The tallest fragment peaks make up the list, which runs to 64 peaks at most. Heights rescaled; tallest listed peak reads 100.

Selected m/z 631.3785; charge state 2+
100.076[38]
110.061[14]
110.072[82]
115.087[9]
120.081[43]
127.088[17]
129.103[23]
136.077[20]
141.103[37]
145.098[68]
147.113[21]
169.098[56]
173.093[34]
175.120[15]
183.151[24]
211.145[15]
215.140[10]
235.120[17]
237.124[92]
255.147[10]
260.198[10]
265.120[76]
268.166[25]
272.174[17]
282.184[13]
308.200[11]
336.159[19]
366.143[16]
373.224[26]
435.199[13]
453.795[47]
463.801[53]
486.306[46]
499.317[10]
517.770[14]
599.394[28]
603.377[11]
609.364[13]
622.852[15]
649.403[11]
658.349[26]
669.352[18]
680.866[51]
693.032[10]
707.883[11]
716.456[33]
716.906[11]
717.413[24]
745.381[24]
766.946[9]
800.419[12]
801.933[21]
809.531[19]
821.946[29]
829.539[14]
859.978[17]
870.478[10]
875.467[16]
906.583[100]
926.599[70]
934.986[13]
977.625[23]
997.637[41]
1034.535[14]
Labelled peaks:
y_1 147.113
y_2 260.198
y_5 603.377
y_6 716.456
y_7 829.539
y_8 926.599
y_8++ 463.801
y_9 997.637
y_9++ 499.317
b_2 265.120
b_3 336.159
y_1-H2O 129.103
a_2 237.124
p-NH3++ 622.852
internal API 282.184
imm(Y) 136.077
Candidate: TYAPILETIIK
Estimated probability: 99%
Theoretical neutral mass: 1260.7329 Da
Precursor error: +7.5 ppm
Backbone bonds with an ion: 7 of 10
Neutral mass: 1260.742 Da
Specificity: one end was not made by the enzyme
Order taken from the database: T1-Y2, E7-I9

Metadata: The origin of the sample is Desulfofundulus sp. TPOSR. Sample details: strain: TPOSR (DSM 110707); genome: GCF_011393055.1; material: cells; treatment: lactate (20 mM) as electron donor; time: mid-exponential phase. Digestion protease: trypsin. The fragmentation method was HCD, and the measurements were made on Orbitrap Exploris 480.